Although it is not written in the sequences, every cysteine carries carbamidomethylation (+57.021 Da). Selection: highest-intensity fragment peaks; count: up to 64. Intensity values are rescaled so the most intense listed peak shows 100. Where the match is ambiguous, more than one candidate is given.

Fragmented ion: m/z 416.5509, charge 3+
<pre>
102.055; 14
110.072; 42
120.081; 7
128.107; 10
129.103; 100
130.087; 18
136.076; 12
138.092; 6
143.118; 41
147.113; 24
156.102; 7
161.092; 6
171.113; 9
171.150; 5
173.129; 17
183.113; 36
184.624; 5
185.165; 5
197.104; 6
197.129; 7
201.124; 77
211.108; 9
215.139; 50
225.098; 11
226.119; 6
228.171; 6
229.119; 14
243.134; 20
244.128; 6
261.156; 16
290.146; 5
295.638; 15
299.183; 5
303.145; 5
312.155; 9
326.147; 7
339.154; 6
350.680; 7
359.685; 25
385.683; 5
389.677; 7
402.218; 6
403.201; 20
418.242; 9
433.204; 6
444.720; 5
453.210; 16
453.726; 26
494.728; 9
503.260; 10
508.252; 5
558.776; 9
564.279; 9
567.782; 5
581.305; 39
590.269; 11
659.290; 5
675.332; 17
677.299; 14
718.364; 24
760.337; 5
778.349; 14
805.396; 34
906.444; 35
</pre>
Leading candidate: IEVTSHYRDK, probability 0.99
Elemental formula: C54H86N16O18 | Calculated monoisotopic mass: 1246.6306 Da | Mass error: +0.2 ppm | Intensity explained: 71% | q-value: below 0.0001 | Observed mass: 1246.631 Da
Ions assigned:
147.11	y1
418.24	y3
581.31	y4
718.36	y5
359.69	y5^2+
805.40	y6
403.20	y6^2+
906.44	y7
453.73	y7^2+
503.26	y8^2+
567.78	y9^2+
243.13	b2
129.10	y1-H2O
130.09	y1-NH3
244.13	y2-H2O
564.28	y4-NH3
350.68	y5-H2O^2+
444.72	y7-H2O^2+
558.78	y9-H2O^2+
215.14	a2
173.13	internal-VT-CO
183.11	internal-VT-H2O
197.10	internal-SH-CO
201.12	internal-VT
211.11	internal-EV-H2O
225.10	internal-SH
229.12	internal-EV
326.15	internal-TSH
102.06	immonium E
110.07	immonium H
136.08	immonium Y

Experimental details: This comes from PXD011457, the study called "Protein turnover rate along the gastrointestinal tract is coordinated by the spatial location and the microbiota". Origin (species): Mus musculus. Conditions of this sample: fraction: SAX fraction pH 11. The proteins were cleaved with trypsin. The experiment used HCD for fragmentation.